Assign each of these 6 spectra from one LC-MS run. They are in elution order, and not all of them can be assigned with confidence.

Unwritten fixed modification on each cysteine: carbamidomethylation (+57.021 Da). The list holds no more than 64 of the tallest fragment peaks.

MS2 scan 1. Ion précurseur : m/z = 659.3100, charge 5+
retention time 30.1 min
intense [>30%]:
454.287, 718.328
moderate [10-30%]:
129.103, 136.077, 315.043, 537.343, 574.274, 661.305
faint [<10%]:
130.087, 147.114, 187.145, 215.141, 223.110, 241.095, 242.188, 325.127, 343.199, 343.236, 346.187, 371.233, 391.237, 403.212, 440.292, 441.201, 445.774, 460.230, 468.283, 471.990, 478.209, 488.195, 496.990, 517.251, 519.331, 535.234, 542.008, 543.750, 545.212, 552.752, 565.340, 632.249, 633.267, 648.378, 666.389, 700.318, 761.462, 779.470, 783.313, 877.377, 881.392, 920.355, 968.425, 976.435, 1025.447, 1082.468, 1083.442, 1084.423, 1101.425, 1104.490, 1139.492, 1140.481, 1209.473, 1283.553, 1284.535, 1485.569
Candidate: RADFNRGGGN[Deamidated]GRGGRGRGGPMGRGGYGGGGSGGGGR
ID confidence: possible, 45%
Competing matches: RADFN[Deamidated]RGGGNGRGGRGRGGPMGRGGYGGGGSGGGGR [unlikely, 10%]; RADFNRGGGNGRGGRGRGGPMGRGGYGGGGSGGGGR with an M+1 precursor [unlikely, 5%]
Labelled peaks, taking the likeliest candidate:
136.077 imm Y
346.187 y(4)
403.212 y(5)
441.201 y(11)^2
661.305 y(9)
700.318 y(10)-18
718.328 y(10)
881.392 y(11)

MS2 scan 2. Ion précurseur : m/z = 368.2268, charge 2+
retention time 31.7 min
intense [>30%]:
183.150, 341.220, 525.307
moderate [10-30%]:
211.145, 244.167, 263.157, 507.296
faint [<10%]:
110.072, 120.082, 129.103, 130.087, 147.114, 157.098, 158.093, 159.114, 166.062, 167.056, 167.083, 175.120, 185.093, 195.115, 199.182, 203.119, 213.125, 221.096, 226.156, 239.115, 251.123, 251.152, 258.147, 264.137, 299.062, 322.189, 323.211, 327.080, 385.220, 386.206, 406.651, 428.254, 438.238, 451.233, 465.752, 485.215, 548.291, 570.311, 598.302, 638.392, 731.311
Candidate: PLPSPPK
ID confidence: confident, 99%
Competing matches: none in contention
Labelled peaks:
129.103 y(1)-18
130.087 y(1)-17
147.114 y(1)
157.098 internal PS-28
167.083 internal PS-18
183.150 a(2)
185.093 internal PS
195.115 internal PP
211.145 b(2)
226.156 y(2)-18
244.167 y(2)
263.157 y(5)^2
323.211 y(3)-18
341.220 y(3)
428.254 y(4)
507.296 y(5)-18
525.307 y(5)
638.392 y(6)

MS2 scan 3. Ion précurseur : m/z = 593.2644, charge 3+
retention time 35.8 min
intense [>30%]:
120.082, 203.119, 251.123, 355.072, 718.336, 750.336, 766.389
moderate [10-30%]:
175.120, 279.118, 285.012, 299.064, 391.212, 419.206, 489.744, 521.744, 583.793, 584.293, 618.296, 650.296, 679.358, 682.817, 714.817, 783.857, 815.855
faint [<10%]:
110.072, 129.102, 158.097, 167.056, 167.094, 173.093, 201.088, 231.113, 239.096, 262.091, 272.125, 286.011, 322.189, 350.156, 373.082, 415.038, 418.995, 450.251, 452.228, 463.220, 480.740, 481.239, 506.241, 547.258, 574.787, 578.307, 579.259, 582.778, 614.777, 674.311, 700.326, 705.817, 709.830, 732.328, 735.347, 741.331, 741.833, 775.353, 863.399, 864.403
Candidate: FMAEAADSYRM[Oxidation]NAER
ID confidence: confident, 99%
Competing matches: none in contention
Labelled peaks:
120.082 imm F
175.120 y(1)
251.123 a(2)
272.125 internal AEA
279.118 b(2)
350.156 b(3)
489.744 y(8)-64^2
521.744 y(8)^2
547.258 y(9)-64^2
579.259 y(9)^2
582.778 y(10)-64^2
614.777 y(10)^2
618.296 y(11)-64^2
650.296 y(11)^2
682.817 y(12)-64^2
705.817 y(12)-18^2
714.817 y(12)^2
718.336 y(13)-64^2
741.331 y(13)-18^2
741.833 y(13)-18^2 13C
750.336 y(13)^2
775.353 y(6)-17
783.857 y(14)-64^2
815.855 y(14)^2

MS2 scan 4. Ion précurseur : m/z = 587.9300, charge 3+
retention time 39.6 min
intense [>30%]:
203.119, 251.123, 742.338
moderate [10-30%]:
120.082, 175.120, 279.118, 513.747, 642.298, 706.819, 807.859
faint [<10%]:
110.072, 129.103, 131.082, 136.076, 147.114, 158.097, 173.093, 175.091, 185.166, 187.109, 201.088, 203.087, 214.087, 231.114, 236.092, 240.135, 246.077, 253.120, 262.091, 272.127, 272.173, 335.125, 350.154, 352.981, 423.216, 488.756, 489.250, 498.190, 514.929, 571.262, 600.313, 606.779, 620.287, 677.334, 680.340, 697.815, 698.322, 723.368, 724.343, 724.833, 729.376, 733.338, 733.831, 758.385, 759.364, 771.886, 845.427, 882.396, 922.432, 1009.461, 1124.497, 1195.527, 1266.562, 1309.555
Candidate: FMAEAADSYRMNAER
ID confidence: confident, 99%
Competing matches: none in contention
Labelled peaks:
120.082 imm F
136.076 imm Y
173.093 internal AE-28
175.091 internal MA-28
175.120 y(1)
201.088 internal AE
203.087 internal MA
251.123 a(2)
272.127 internal AEA
279.118 b(2)
350.154 b(3)
489.250 y(4)
513.747 y(8)^2
571.262 y(9)^2
606.779 y(10)^2
620.287 y(5)
642.298 y(11)^2
697.815 y(12)-18^2
698.322 y(12)-18^2 13C
706.819 y(12)^2
733.338 y(13)-18^2
733.831 y(13)-17^2
742.338 y(13)^2
758.385 y(6)-18
759.364 y(6)-17
807.859 y(14)^2
922.432 y(7)-17
1009.461 y(8)-17
1124.497 b(10)-18
1195.527 y(10)-17
1266.562 y(11)-17

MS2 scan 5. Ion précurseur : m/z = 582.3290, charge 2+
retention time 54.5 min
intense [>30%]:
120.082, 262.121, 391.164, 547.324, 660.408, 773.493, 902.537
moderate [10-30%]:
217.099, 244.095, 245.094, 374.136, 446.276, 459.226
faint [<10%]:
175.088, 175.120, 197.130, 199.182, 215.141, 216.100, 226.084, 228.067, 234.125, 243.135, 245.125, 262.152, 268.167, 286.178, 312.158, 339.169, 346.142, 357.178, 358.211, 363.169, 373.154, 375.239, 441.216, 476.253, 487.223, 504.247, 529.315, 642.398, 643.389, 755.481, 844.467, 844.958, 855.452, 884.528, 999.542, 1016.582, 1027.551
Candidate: FNQ[Deamidated]ILTALSR
ID confidence: confident, 99%
Competing matches: none in contention
Labelled peaks:
120.082 imm F
175.120 y(1)
197.130 internal LT-18
215.141 internal LT
216.100 internal NQ[Deamidated]-28
234.125 a(2)
243.135 internal Q[Deamidated]I
244.095 internal NQ[Deamidated]
245.094 b(2)-17
245.125 y(2)-17
262.121 b(2)
262.152 y(2)
268.167 internal LTA-18
286.178 internal LTA
357.178 internal NQ[Deamidated]I
358.211 y(3)-17
363.169 a(3)
373.154 b(3)-18
374.136 b(3)-17
375.239 y(3)
391.164 b(3)
446.276 y(4)
476.253 a(4)
487.223 b(4)-17
504.247 b(4)
529.315 y(5)-18
547.324 y(5)
642.398 y(6)-18
660.408 y(6)
755.481 y(7)-18
773.493 y(7)
884.528 y(8)-18
902.537 y(8)
1016.582 y(9)

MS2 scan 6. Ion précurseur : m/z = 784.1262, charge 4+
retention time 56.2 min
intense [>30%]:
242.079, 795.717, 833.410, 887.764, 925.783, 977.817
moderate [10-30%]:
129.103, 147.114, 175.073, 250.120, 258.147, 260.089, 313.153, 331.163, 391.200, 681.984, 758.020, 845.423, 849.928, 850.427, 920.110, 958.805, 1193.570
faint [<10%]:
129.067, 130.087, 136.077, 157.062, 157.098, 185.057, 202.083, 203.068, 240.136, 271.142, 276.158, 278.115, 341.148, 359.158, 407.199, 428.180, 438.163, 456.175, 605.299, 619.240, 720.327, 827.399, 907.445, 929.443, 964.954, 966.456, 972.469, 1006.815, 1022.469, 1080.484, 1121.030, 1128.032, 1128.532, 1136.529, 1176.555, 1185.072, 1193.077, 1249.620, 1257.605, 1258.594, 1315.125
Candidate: N[Deamidated]SGVNYLILDDDDRERPWEPAAAQMEK
ID confidence: confident, 99%
Competing matches: none in contention
Labelled peaks:
129.103 y(1)-18
130.087 y(1)-17
136.077 imm Y
147.114 y(1)
157.098 internal GV
175.073 a(2)
185.057 b(2)-18
203.068 b(2)
240.136 internal PAA
242.079 b(3)-18
250.120 internal NY-28
258.147 y(2)-18
260.089 b(3)
271.142 internal GVN
276.158 y(2)
278.115 internal NY
331.163 a(4)
341.148 b(4)-18
359.158 b(4)
391.200 internal NYL
407.199 y(3)
456.175 b(5)-17
605.299 y(15)^3
619.240 b(6)-17
681.984 y(17)^3
720.327 y(18)^3
758.020 y(19)^3
795.717 y(20)^3
833.410 y(21)^3
845.423 y(8)
849.928 y(14)^2
850.427 y(14)^2 13C
887.764 y(22)^3
907.445 y(15)^2
925.783 y(23)^3
958.805 y(24)^3
964.954 y(16)^2
977.817 y(25)^3
1006.815 y(26)^3
1022.469 y(17)^2
1128.032 y(19)-17^2
1128.532 y(19)-17^2 13C
1136.529 y(19)^2
1193.077 y(20)^2
1193.570 b(20)^2
1249.620 y(21)^2
1257.605 y(11)

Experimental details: The sample was sourced from Homo sapiens. Protease used: trypsin. Fragmentation used: HCD.